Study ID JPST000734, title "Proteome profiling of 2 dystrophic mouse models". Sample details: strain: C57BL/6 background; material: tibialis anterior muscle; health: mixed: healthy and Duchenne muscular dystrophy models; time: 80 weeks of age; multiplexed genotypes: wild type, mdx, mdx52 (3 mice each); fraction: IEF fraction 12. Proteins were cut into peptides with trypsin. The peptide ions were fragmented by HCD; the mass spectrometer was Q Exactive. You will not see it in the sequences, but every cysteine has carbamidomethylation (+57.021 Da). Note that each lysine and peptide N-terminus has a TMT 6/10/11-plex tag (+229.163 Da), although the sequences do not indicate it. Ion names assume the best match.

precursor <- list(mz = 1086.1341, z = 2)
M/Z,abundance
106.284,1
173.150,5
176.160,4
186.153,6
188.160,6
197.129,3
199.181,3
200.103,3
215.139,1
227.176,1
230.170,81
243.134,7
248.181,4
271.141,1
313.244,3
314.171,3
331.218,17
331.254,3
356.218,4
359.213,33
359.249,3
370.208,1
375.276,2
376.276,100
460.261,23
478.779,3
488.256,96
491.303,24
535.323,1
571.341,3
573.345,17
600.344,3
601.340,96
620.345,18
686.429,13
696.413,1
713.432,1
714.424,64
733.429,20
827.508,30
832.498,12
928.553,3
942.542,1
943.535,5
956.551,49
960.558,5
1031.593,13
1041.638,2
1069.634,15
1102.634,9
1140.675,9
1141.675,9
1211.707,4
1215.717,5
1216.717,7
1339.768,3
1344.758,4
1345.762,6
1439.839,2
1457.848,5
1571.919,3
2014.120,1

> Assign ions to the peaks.
  376.276 y1 +K
  491.303 y2 +D
  620.345 y3 +E
  733.429 y4 +L
  832.498 y5 +V
  960.558 y6 +Q
  1031.593 y7 +A
  1102.634 y8 +A
  1215.717 y9 +L
  1344.758 y10 +E
  1457.848 y11 +L
  359.213 b1 +E
  488.256 b2 +E
  601.340 b3 +L
  714.424 b4 +I
  827.508 b5 +L
  956.551 b6 +E
  1069.634 b7 +L
  1140.675 b8 +A
  1211.707 b9 +A
  1339.768 b10 +Q
  359.249 y1-NH3
  942.542 y6-H2O
  943.535 y6-NH3
  1439.839 y11-H2O
  696.413 b4-H2O
  331.218 a1
  460.261 a2
  573.345 a3
  686.429 a4
  928.553 a6
  1041.638 a7
  199.181 int LI-CO
  200.103 int AQ
  215.139 int EL-CO
  227.176 int LI
  243.134 int EL
  271.141 int AAQ
  314.171 int ELA
  356.218 int ELI
  370.208 int AAQV
  230.170 cleaved tag
  1141.675 b8 iso1
  1216.717 y9 iso1
  1345.762 y10 iso1

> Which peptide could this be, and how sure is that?
EELILELAAQVLEDK
Confidence: 99%

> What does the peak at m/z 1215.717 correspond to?
At m/z 1215.717: y9, corresponding to the last 9 residues (LAAQVLEDK), charge 1+.

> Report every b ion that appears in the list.
b1, b2, b3, b4, b5, b6, b7, b8, b9 and b10.

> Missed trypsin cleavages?
The peptide contains none.